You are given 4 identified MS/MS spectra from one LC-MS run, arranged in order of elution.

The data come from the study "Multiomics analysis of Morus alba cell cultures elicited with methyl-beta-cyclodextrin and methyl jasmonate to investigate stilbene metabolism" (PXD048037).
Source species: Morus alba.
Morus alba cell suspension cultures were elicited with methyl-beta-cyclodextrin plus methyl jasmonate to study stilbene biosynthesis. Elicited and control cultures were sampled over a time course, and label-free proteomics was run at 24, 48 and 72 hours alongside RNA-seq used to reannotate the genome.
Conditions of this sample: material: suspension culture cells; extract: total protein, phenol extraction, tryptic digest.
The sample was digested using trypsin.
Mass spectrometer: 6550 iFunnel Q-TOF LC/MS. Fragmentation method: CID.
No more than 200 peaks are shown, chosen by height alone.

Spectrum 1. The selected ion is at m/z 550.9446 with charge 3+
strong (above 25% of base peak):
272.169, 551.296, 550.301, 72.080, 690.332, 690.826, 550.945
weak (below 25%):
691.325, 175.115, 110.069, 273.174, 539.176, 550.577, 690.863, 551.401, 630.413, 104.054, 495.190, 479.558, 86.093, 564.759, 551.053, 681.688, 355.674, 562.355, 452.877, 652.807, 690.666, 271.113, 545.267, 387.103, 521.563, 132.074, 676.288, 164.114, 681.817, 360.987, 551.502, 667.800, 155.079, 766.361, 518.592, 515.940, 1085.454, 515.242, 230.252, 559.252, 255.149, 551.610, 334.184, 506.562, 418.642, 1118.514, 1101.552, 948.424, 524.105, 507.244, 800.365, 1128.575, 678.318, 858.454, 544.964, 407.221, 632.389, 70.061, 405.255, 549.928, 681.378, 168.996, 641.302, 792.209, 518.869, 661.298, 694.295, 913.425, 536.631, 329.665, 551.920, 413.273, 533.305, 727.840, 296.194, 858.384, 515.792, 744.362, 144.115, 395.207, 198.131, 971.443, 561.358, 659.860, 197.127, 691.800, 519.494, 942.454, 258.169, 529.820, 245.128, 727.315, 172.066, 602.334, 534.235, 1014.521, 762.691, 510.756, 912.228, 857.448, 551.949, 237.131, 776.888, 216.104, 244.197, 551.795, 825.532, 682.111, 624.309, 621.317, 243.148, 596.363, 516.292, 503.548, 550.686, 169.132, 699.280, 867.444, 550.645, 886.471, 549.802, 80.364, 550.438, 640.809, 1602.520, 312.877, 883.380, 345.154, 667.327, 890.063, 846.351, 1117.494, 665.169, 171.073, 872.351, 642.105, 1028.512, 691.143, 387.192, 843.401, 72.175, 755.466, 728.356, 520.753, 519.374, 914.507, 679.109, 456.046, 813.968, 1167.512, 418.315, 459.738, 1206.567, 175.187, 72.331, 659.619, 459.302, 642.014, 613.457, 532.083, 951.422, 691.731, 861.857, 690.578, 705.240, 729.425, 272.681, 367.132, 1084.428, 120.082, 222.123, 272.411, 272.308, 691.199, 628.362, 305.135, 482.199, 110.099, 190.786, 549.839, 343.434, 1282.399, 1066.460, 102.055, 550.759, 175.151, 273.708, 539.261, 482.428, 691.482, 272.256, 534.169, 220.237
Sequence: VPVHTFGFGANHDPR (confidence 98%)
Modified residues: none | Chemical formula: C75H107N23O20 | Precursor mass error: +3.4 ppm | Precursor neutral mass: 1649.812 Da | Order not shown by the fragments: V1-P2, H4-T5, G9-H12
Peak annotations:
* 272.17 = y2
* 72.08 = imm V
* 690.33 = b13^2+
* 175.12 = y1
* 110.07 = imm H
* 545.27 = p-NH3^3+
* 681.82 = b13-NH3^2+
* 766.36 = y7
* 559.25 = y10^2+
* 255.15 = y2-NH3
* 334.18 = internal PVH
* 678.32 = y12^2+
* 681.38 = b6
* 913.43 = y8
* 727.84 = y13^2+
* 296.19 = b3
* 197.13 = b2
* 624.31 = b12-NH3^2+
* 169.13 = a2
* 867.44 = b8-H2O
* 1117.49 = y10
* 387.19 = y3
* 367.13 = internal NHD
* 120.08 = imm F

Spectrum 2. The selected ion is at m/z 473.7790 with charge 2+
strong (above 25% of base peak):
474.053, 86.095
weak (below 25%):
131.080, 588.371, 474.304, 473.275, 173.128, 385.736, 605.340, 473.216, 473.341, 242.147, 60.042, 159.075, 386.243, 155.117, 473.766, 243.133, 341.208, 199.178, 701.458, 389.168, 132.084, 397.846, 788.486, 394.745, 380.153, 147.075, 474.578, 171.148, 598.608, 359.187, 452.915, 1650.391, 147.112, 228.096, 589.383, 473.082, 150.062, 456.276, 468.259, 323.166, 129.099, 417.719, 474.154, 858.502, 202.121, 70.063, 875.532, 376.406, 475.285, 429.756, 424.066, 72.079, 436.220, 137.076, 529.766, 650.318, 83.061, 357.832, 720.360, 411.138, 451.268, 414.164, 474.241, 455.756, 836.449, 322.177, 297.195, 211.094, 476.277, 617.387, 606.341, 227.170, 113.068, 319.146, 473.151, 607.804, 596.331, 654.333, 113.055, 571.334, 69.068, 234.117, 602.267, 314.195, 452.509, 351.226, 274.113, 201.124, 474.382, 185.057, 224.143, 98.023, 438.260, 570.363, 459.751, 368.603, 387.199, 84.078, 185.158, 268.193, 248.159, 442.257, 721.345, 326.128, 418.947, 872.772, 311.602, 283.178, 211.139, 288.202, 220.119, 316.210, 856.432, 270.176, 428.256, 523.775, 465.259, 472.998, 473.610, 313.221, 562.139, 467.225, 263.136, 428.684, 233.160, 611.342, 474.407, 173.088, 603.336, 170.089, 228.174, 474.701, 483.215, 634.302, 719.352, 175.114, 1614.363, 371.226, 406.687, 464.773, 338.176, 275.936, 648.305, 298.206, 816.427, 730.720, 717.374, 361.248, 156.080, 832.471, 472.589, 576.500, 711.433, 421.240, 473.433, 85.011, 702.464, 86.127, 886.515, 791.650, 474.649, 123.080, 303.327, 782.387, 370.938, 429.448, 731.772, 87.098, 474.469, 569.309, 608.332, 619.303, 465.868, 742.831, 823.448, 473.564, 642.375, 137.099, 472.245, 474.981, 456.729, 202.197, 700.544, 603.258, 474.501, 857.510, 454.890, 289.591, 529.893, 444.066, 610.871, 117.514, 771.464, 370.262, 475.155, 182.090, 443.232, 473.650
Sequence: ASSLINLTK (confidence 90%)
Modified residues: none | Chemical formula: C41H75N11O14 | Precursor mass error: -6.4 ppm | Precursor neutral mass: 945.543 Da | Order not shown by the fragments: I5-N6
Peak annotations:
* 86.10 = imm L/I
* 131.08 = a2
* 588.37 = y5
* 385.74 = y7-H2O^2+
* 159.08 = b2
* 701.46 = y6
* 788.49 = y7
* 394.75 = y7^2+
* 359.19 = b4
* 147.11 = y1
* 228.10 = b3-H2O
* 858.50 = y8-NH3
* 875.53 = y8
* 429.76 = y8-NH3^2+
* 571.33 = y5-NH3
* 351.23 = y6^2+
* 438.26 = y8^2+
* 570.36 = y5-H2O
* 248.16 = y2
* 465.26 = p-NH3^2+
* 464.77 = p-H2O^2+
* 361.25 = y3
* 702.46 = y6 iso1
* 87.10 = imm L/I iso1
* 857.51 = y8-H2O
* 771.46 = y7-NH3

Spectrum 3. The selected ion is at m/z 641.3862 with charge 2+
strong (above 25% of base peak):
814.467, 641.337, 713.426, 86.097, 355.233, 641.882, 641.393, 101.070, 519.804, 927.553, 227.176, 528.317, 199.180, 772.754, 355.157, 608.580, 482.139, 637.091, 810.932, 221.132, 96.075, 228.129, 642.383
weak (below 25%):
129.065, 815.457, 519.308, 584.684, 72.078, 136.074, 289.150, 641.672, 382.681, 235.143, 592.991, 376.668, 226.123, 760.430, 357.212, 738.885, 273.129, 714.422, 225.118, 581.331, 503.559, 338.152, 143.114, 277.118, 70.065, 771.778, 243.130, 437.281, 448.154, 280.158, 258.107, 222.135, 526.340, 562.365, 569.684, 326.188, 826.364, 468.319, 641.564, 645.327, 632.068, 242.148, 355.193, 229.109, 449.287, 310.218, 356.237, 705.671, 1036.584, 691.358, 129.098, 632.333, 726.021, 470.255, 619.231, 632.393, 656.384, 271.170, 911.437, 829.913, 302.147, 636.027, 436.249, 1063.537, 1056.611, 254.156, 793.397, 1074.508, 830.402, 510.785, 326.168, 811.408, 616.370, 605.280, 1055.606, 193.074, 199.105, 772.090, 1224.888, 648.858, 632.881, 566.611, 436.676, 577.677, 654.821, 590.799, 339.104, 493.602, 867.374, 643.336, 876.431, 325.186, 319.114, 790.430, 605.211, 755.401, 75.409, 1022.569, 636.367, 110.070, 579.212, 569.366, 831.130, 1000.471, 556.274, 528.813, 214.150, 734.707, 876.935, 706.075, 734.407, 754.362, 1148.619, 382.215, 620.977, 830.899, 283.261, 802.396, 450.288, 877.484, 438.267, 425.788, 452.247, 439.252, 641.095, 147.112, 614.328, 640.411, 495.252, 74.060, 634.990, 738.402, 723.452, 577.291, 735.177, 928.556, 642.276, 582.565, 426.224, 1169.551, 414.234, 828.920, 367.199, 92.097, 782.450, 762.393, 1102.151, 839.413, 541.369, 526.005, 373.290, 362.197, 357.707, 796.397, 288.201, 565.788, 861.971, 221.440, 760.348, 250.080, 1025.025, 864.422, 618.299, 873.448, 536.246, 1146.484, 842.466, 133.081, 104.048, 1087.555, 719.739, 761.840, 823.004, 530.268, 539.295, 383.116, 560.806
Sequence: LLQLTPEQVLK (confidence 90%)
Modified residues: none | Chemical formula: C59H104N14O17 | Precursor mass error: -9.8 ppm | Precursor neutral mass: 1280.758 Da | Order not shown by the fragments: E7-V9
Peak annotations:
* 814.47 = y7
* 713.43 = y6
* 86.10 = imm L/I
* 355.23 = b3
* 641.39 = p^2+
* 101.07 = imm Q
* 519.80 = y9-NH3^2+
* 927.55 = y8
* 227.18 = b2
* 528.32 = y9^2+
* 199.18 = a2
* 519.31 = y9-H2O^2+
* 72.08 = imm V
* 357.21 = y6^2+
* 70.07 = imm P
* 468.32 = b4
* 356.24 = b3 iso1
* 632.39 = p-H2O^2+
* 1056.61 = y9 iso1
* 616.37 = y5
* 1055.61 = y9
* 632.88 = p-NH3^2+
* 1022.57 = b9
* 569.37 = b5
* 147.11 = y1
* 74.06 = imm T
* 928.56 = y8 iso1
* 541.37 = a5

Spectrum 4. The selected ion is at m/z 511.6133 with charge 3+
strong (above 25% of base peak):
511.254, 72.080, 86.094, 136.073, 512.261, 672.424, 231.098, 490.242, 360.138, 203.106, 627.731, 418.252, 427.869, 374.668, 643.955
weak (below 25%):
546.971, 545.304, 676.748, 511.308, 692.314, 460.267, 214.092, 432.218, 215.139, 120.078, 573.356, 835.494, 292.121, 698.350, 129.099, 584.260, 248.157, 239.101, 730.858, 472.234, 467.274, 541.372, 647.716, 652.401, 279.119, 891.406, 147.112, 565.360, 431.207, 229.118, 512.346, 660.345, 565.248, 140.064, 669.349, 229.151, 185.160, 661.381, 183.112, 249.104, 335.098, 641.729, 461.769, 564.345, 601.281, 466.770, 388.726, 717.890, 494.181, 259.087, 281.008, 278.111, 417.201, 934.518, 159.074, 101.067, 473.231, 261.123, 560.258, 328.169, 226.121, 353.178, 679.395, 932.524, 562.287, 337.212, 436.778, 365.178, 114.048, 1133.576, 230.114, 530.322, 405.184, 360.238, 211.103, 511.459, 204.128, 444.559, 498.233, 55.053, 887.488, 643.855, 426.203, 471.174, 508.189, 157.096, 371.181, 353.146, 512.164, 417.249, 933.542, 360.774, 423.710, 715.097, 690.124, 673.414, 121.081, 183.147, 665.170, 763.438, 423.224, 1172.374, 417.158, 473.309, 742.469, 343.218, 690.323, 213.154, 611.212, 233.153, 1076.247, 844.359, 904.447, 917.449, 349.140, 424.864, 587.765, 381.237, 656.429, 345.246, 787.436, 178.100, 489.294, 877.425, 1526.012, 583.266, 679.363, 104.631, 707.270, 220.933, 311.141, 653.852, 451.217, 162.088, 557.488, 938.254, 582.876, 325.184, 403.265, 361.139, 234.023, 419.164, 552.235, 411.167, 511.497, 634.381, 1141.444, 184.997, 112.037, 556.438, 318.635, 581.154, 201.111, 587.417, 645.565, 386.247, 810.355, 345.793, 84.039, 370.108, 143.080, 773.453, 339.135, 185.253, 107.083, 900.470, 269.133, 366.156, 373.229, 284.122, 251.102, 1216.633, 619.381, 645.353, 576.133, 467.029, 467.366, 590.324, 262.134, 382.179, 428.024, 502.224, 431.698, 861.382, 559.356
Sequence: TEELQPYVLDVVK (confidence 99%)
Modified residues: none | Chemical formula: C70H113N15O23 | Precursor mass error: +3.1 ppm | Precursor neutral mass: 1531.818 Da | Order not shown by the fragments: T1-E2
Peak annotations:
* 72.08 = imm V
* 86.09 = imm L/I
* 136.07 = imm Y
* 672.42 = y6
* 231.10 = b2
* 360.14 = b3
* 203.11 = a2
* 418.25 = y7^2+
* 460.27 = y4
* 573.36 = y5
* 835.49 = y7
* 584.26 = b5-NH3
* 147.11 = y1
* 229.15 = y2-NH3
* 601.28 = b5
* 466.77 = y8^2+
* 473.23 = b4
* 932.52 = y8
* 844.36 = b7-NH3
* 345.25 = y3
* 583.27 = b5-H2O
* 361.14 = b3 iso1
* 861.38 = b7